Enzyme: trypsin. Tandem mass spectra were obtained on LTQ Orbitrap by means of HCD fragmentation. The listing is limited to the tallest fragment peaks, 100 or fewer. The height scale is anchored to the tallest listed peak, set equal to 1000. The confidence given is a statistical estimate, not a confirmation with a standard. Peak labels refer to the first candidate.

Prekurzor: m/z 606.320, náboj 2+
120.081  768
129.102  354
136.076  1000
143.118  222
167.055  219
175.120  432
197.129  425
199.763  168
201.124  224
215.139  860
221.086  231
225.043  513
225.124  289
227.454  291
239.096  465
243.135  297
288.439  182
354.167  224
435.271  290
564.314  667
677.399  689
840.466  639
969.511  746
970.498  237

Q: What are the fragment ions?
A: 175.120 = y1 +R | 435.271 = y3 +FL | 564.314 = y4 +E | 677.399 = y5 +L | 840.466 = y6 +Y | 969.511 = y7 +E | 243.135 = b2 +EL | 225.124 = b2-H2O | 354.167 = b3-H2O | 215.139 = a2 | 120.081 = imm F | 136.076 = imm Y

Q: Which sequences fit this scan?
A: {"ELEYLEFLR": "99%"}